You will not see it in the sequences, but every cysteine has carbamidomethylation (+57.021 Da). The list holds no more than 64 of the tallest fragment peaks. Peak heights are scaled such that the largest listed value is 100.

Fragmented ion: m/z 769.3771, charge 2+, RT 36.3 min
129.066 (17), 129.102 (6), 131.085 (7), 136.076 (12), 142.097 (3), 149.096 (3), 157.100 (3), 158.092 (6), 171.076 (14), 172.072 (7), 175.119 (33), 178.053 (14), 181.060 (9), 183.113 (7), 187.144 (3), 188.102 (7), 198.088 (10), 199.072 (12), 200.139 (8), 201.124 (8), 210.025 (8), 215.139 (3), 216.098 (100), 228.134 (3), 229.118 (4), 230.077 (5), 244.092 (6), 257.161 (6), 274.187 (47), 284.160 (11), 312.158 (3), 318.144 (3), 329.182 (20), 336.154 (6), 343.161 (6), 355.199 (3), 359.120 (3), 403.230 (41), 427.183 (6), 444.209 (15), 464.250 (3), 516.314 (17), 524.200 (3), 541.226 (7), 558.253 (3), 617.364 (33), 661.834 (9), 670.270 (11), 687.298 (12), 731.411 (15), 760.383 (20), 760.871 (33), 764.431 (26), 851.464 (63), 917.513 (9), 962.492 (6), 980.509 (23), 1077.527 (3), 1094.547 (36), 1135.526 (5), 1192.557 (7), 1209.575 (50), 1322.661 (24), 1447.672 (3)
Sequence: TNLDNESFTIEVR, probability 0.99
Molecular formula: C65H104N18O25
Monoisotopic mass: 1536.7420 Da
Protein match: RCR-type E3 ubiquitin transferase (DDB_G0284853, Q54P29)
Labelled peaks: 216.10 (b2), 851.46 (y7), 1209.58 (y10), 274.19 (y2), 403.23 (y3), 1094.55 (y9), 760.87 (prec-NH3++), 175.12 (y1), 617.36 (y5), 764.43 (y6), 1322.66 (y11), 980.51 (y8), 329.18 (b3), 516.31 (y4), 444.21 (b4), 199.07 (b2-NH3), 687.30 (b6), 670.27 (b6-NH3), 198.09 (b2-H2O), 661.83 (y11++), 200.14 (int. NL-CO), 201.12 (int. LD-CO), 1192.56 (y10-NH3), 188.10 (a2), 541.23 (b5-NH3), 962.49 (y8-H2O), 158.09 (y1-NH3), 427.18 (b4-NH3), 257.16 (y2-NH3), 336.15 (int. SFT), 343.16 (int. NLD), 244.09 (int. NE), 1135.53 (b10), 230.08 (int. DN), 229.12 (int. LD), 558.25 (b5), 228.13 (int. NL), 1077.53 (y9-NH3), 215.14 (int. TI), 318.14 (int. SFT-H2O), 187.14 (int. TI-CO), 359.12 (int. DNE), 312.16 (b3-NH3)

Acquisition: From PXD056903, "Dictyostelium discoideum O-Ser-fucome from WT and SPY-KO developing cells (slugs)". This one is from Dictyostelium discoideum. The proteins underwent trypsin digestion. The spectra come from Q Exactive Plus, and fragmentation was by HCD.